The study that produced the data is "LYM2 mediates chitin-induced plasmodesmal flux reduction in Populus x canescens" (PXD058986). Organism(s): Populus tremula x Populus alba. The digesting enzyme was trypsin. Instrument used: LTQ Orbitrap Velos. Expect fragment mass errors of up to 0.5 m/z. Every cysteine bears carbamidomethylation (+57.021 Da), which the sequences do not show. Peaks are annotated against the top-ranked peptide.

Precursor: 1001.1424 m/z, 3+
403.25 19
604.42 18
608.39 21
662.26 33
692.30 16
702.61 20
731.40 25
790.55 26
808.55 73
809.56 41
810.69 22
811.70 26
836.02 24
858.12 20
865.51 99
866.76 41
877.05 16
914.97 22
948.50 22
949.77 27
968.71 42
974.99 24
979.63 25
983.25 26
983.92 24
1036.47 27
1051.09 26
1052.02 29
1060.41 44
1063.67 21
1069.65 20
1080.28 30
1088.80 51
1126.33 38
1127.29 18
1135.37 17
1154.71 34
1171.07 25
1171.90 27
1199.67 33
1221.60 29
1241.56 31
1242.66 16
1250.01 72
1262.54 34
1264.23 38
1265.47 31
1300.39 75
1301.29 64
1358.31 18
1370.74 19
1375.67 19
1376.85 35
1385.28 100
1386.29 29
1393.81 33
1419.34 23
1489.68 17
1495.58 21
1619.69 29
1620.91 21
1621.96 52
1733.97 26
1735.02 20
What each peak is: 604.42 (y6), 808.55 (y8 +GF), 865.51 (y9 +G), 1154.71 (y12 +STT), 692.30 (y14++ +ID), 1171.07 (y23++), 1250.01 (y25++ +GT), 1300.39 (y26++ +T), 403.25 (b3 +[+27.9949]-NM[+15.9949]I), 662.26 (b6 +TGT), 948.50 (b9 +SQA), 1393.81 (b13), 1126.33 (b22++), 1199.67 (b23++ +F), 1264.23 (b24++ +E), 790.55 (y8-H2O), 731.40 (b7-H2O), 1375.67 (b13-H2O), 858.12 (b16-H2O++), 1088.80 (b21-H2O++), 1419.34 (b28-H2O++), 809.56 (y8 isotope)
Suggested sequence: [+27.9949]-NM[+15.9949]ITGTSQADCAVLIIDSTTGGFEAGISK
Conf.: 80%
Other contenders: nothing close